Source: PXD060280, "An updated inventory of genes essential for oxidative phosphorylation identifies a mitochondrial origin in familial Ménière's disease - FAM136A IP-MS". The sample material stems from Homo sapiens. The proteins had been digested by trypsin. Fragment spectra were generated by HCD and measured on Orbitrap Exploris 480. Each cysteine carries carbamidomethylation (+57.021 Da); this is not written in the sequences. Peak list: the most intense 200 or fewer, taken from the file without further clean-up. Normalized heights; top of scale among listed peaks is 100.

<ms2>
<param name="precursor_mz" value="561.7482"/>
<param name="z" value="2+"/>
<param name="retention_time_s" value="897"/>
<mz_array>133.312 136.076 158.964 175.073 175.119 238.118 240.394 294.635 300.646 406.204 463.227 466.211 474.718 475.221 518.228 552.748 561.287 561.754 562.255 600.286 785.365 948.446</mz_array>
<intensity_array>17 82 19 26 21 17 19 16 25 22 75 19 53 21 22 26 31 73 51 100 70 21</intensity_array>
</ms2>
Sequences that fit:
  SSYGQHGSGSR (confidence 99%)
Mods: none | Calculated mass: 1121.4850 Da | Error: -2.8 ppm | Intensity explained: 83% | Cleavages seen: 7 of 10 | Precursor neutral mass: 1121.482 Da | Termini: one end was not made by the enzyme | Stretches of unproven order: G4-Q5, S8-S10
Ion assignments: 136.08 (imm(Y)), 175.07 (b2), 175.12 (y1), 300.65 (y6++), 406.20 (y4), 463.23 (y5), 466.21 (y9-NH3++), 474.72 (y9++), 475.22 (y9++ isotope), 518.23 (y10++), 552.75 (p-H2O++), 561.75 (p++), 562.26 (p++ isotope), 600.29 (y6), 785.37 (y8)